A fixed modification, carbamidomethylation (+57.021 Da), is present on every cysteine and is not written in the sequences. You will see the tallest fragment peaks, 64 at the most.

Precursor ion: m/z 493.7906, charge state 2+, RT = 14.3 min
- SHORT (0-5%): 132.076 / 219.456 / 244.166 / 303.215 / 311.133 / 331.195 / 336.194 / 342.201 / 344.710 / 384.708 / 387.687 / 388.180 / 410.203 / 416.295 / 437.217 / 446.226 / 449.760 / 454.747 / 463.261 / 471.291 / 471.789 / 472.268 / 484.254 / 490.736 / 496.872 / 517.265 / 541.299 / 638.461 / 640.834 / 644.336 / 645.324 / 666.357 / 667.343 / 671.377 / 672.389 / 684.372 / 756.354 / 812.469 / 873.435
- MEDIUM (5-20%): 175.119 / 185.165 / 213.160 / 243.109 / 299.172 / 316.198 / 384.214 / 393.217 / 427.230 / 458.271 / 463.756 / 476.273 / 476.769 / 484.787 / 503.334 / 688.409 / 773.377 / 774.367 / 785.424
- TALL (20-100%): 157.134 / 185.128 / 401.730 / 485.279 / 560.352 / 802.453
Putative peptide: ALNQGSLKR
Match probability: 99%
Molecular formula: C41H75N15O13
Intensity explained: 76%
Residues whose order the peaks leave open: none
Fragment annotation: a_2 = 157.134; y_1 = 175.119; b_2 = 185.128; internal NQ = 243.109; b_3 = 299.172; y_2 = 303.215; y_6-NH3 2+ = 336.194; y_6 2+ = 344.710; y_7-NH3 2+ = 393.217; y_7 2+ = 401.730; b_4-NH3 = 410.203; y_3 = 416.295; b_4 = 427.230; y_8-NH3 2+ = 449.760; y_8 2+ = 458.271; b_5 = 484.254; prec-H2O 2+ = 484.787; prec-NH3 2+ = 485.279; y_4 = 503.334; y_5 = 560.352; b_7-H2O = 666.357; b_7-NH3 = 667.343; y_6-NH3 = 671.377; b_7 = 684.372; y_6 = 688.409; y_7-NH3 = 785.424; y_7 = 802.453; b_8 = 812.469

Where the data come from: Sample details: run type: standard. Fragmentation | HCD. No biological sample was used; the peptides were synthesised.